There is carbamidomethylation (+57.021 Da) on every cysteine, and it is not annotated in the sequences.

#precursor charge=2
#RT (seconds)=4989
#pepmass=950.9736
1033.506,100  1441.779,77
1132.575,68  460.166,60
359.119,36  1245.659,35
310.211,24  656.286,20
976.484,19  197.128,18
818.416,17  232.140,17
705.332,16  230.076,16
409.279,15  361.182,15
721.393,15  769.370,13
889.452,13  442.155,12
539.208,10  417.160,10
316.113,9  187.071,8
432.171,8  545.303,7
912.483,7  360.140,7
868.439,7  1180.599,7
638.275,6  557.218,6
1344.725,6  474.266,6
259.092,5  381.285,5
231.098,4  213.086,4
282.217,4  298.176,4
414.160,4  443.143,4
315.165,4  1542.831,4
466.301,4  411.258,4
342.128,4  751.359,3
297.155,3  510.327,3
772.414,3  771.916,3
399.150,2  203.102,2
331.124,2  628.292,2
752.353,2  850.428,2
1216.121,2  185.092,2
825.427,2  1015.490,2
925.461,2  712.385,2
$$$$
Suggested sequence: (carb)-GEETPVIVGSALCALEGR 99%
Modifications: carbamylation on the N-terminus; Calculated mass: 1899.9360 Da; Matched intensity: 92%; Bond coverage: 15 of 17; Taxon: Homo sapiens; Neutral mass: 1899.933 Da; Order not fixed by the main ion series: G1-E2, G17-R18
Peak identities:
- int. EG, 187.071
- int. PV, 197.128
- int. ET-CO, 203.102
- int. ET-H2O, 213.086
- b2, 230.076
- int. ET, 231.098
- y2, 232.140
- int. EE, 259.092
- int. TPV, 298.176
- int. PVI, 310.211
- int. VGSA, 315.165
- a3, 331.124
- int. EET-H2O, 342.128
- b3, 359.119
- int. EET, 360.140
- y3, 361.182
- int. PVIV, 409.279
- int. TPVI, 411.258
- a4, 432.171
- b4-H2O, 442.155
- b4, 460.166
- int. PVIVG, 466.301
- y4, 474.266
- b5-H2O, 539.208
- y5, 545.303
- b5, 557.218
- a6, 628.292
- b6-H2O, 638.275
- b6, 656.286
- y6, 705.332
- y14-H2O++, 712.385
- y14++, 721.393
- b7-H2O, 751.359
- b7, 769.370
- y15++, 771.916
- y15++ isotope, 772.414
- y7, 818.416
- b8-H2O, 850.428
- b8, 868.439
- y8, 889.452
- b9, 925.461
- y9, 976.484
- y10-H2O, 1015.490
- y10, 1033.506
- y11, 1132.575
- y12, 1245.659
- y13, 1344.725
- y14, 1441.779
- y15, 1542.831

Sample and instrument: Taxonomy: Homo sapiens. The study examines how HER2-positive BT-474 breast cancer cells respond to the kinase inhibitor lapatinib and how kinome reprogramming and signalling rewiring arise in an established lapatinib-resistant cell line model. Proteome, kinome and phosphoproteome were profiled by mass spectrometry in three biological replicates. The sample: strain: BT-474; material: cultured breast cancer cells; extract: full proteome, hydrophilic strong anion exchange fractionation; fraction: 11. Protease for the digest: trypsin. Fragmentation mode: HCD.